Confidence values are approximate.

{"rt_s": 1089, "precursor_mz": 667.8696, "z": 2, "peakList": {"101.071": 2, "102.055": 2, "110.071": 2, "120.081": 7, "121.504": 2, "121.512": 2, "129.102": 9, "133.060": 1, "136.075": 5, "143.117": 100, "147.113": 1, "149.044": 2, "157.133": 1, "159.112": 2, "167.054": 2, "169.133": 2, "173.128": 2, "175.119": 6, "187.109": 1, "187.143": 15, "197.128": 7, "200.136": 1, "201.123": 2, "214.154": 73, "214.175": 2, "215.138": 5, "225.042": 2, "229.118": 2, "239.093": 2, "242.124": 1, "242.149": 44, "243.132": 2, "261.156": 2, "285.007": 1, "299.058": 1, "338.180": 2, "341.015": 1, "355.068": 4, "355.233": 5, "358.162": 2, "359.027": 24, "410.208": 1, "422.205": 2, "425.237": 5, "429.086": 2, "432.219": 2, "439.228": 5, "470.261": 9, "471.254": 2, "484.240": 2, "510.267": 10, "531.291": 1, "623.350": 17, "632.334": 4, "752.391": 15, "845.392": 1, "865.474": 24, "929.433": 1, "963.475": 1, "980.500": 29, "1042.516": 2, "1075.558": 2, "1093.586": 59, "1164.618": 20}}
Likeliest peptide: [Carbamidomethyl]-LALDLEIATYR
Conf.: 0.70
Alternatives: [Carbamidomethyl]-LALDIEIATYR, probability 0.15; something unlisted, probability 0.15
Identified fragments (first sequence):
102.055	Imm-E
136.075	Imm-Y
143.117	a1
175.119	y1
201.123	internal LD-CO
214.154	a2
215.138	internal LE-CO
229.118	internal LD
242.149	b2
243.132	internal LE
338.180	y2
355.233	b3
358.162	internal DLE
422.205	y3-NH3
439.228	y3
470.261	b4
510.267	y4
623.350	y5
752.391	y6
865.474	y7
963.475	y8-NH3
980.500	y8
1093.586	y9
1164.618	y10

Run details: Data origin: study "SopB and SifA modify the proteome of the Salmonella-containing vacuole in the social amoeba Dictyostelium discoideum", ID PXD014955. Organisms in this study: Dictyostelium discoideum and Salmonella enterica subsp. enterica serovar Typhimurium str. 14028S. Vacuole-enriched fractions run on NuPAGE 4-12% gel, each lane cut into 10 slices, reduced, alkylated, in-gel trypsin digestion, C18 desalting; nano-LC (EASY-nLC 1000, 15 cm C18, 30 min gradient) on Q Exactive Plus, DDA top-10 HCD. Recorded for this sample: fraction: gel slice 2. The protein sample was treated with trypsin for digestion. Acquired with HCD fragmentation.